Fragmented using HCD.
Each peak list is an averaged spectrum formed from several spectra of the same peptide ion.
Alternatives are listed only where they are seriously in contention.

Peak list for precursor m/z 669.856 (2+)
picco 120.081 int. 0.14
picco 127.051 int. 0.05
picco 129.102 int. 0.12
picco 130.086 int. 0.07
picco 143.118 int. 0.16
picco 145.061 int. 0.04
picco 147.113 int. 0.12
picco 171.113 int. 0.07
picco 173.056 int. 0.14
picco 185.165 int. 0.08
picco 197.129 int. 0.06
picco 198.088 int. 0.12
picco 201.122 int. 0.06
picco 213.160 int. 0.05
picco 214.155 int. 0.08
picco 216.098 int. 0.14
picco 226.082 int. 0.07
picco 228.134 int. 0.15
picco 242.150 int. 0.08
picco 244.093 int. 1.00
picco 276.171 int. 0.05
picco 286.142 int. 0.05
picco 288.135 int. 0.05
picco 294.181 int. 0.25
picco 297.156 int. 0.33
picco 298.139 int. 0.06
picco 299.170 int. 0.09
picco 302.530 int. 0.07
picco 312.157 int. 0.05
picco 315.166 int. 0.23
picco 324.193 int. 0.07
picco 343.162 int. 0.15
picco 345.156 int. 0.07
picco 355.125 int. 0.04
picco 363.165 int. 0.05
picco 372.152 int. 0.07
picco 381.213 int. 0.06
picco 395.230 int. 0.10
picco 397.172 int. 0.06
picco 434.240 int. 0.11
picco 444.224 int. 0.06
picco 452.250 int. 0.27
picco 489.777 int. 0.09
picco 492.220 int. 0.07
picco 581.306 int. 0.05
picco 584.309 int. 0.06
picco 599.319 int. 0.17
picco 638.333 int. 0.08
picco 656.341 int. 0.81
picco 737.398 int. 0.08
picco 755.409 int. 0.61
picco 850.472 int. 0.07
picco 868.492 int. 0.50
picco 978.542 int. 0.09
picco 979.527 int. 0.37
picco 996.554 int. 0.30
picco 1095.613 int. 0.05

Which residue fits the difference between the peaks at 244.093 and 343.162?
Taking the difference yields 99.069, in agreement with valine (V), residue mass 99.068.

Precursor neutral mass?
1337.697 Da, the result of (m/z minus 1.00728) times 2.

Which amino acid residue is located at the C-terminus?
Lysine [K].

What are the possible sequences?
1. GDAVQLVGFGTFK (very high, 99%)

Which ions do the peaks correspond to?
147.113 → y1 +K
294.181 → y2 +F
395.230 → y3 +T
452.250 → y4 +G
599.319 → y5 +F
656.341 → y6 +G
755.409 → y7 +V
868.492 → y8 +L
996.554 → y9 +Q
1095.613 → y10 +V
173.056 → b2 +GD
244.093 → b3 +A
343.162 → b4 +V
584.309 → b6 +QL
129.102 → y1-H2O
130.086 → y1-NH3
276.171 → y2-H2O
434.240 → y4-H2O
581.306 → y5-H2O
638.333 → y6-H2O
737.398 → y7-H2O
978.542 → y9-H2O
979.527 → y9-NH3
489.777 → y9-H2O++
226.082 → b3-H2O
145.061 → a2
216.098 → a3
315.166 → a4
143.118 → internal AV-CO
171.113 → internal AV
185.165 → internal LV-CO
213.160 → internal LV
214.155 → internal QL-CO
228.134 → internal VQ
242.150 → internal QL
286.142 → internal DAV
299.170 → internal AVQ
363.165 → internal GFGT
120.081 → F immonium

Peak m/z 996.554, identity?
For m/z 996.554, the assignment is y9: the last 9 residues (QLVGFGTFK), charge 1+.

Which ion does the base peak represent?
That peak, m/z 244.093, is b3: the first 3 residues (GDA), charge 1+.